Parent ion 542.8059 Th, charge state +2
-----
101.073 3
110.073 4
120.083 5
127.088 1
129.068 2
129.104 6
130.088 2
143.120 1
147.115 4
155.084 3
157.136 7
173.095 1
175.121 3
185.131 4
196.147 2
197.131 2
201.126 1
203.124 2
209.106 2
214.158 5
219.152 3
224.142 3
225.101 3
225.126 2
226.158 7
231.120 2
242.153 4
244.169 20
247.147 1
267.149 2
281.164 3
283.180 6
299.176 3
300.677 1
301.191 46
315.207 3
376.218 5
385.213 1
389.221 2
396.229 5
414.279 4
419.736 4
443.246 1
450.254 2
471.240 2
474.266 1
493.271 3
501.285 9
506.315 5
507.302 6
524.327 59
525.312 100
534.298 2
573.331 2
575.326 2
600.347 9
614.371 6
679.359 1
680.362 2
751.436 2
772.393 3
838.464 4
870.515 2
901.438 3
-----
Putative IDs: {"VFSHLGTPAR": "good, 90%"}
Mods: none | Calculated mass: 1083.5825 Da | Error: +13.6 ppm | Share of listed intensity explained: 14% | Organism: Leuconostoc gelidum | Neutral mass: 1083.597 Da | Order not fixed by the main ion series: G6-A9
Explained peaks: 175.121: y1 | 501.285: y5 | 614.371: y6 | 751.436: y7 | 376.218: y7++ | 838.464: y8 | 419.736: y8++ | 493.271: y9++ | 247.147: b2 | 471.240: b4 | 299.176: y6-NH3++ | 219.152: a2 | 443.246: a4 | 534.298: precursor-NH3++ | 110.073: imm H | 120.083: imm F
Apparently also in the isolation window: HALQTQLQQSVNQK/3 at m/z 541.63, with 147.115: y1 | 209.106: b2 | 389.221: y3 | 450.254: b4 | 575.326: y5 | 679.359: b6

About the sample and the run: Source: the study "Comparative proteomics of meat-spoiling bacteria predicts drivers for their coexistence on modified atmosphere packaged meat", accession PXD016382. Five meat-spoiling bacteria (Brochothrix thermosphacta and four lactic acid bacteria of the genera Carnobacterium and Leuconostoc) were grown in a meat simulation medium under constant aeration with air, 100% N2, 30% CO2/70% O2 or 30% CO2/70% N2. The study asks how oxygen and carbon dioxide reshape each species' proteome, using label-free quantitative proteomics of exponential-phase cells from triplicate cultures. Sample conditions: material: bacterial cells; medium: meat simulation medium; time: exponential growth phase. Protease: trypsin. Setup: Q Exactive HF-X, HCD.